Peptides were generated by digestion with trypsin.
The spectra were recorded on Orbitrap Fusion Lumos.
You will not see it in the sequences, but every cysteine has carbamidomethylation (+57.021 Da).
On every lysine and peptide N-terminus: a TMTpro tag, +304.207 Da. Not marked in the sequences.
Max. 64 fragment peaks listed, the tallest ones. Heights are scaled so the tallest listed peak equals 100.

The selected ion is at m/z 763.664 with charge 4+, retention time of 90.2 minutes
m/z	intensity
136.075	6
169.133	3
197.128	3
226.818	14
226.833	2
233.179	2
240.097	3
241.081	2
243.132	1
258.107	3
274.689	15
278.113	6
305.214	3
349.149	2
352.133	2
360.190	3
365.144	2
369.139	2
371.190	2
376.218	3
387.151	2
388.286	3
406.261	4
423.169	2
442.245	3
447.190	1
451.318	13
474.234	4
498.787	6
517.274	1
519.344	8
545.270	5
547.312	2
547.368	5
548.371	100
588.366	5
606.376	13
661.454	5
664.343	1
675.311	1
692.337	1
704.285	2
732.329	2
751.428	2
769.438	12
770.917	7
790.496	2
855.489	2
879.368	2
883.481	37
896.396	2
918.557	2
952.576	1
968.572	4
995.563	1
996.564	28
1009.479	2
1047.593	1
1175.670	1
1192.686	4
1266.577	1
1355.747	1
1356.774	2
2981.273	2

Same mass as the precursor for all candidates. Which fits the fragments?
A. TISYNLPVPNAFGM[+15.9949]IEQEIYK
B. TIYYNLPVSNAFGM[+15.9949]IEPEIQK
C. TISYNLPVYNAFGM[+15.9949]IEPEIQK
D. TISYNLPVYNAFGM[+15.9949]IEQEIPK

The answer is TISYNLPVYNAFGM[+15.9949]IEQEIPK, option D.

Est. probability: 0.99
Fragment ions:
m/z 451.318: y1
m/z 548.371: y2
m/z 274.689: y2++
m/z 661.454: y3
m/z 790.496: y4
m/z 918.557: y5
m/z 1047.593: y6
m/z 406.261: b1
m/z 519.344: b2
m/z 606.376: b3
m/z 769.438: b4
m/z 883.481: b5
m/z 996.564: b6
m/z 1192.686: b8
m/z 1355.747: b9
m/z 588.366: b3-H2O
m/z 751.428: b4-H2O
m/z 855.489: a5
m/z 968.572: a6
m/z 169.133: int PV-CO
m/z 197.128: int PV
m/z 240.097: int EQ-H2O
m/z 243.132: int IE
m/z 258.107: int EQ
m/z 278.113: int YN
m/z 349.149: int YNA
m/z 352.133: int FGM[+15.9949]
m/z 360.190: int PVY
m/z 365.144: int SYN
m/z 369.139: int EQE-H2O
m/z 371.190: int IEQ
m/z 387.151: int EQE
m/z 423.169: int AFGM[+15.9949]
m/z 447.190: int GM[+15.9949]IE
m/z 474.234: int PVYN
m/z 545.270: int PVYNA
m/z 692.337: int PVYNAF
m/z 136.075: imm(Y)
m/z 305.214: whole tag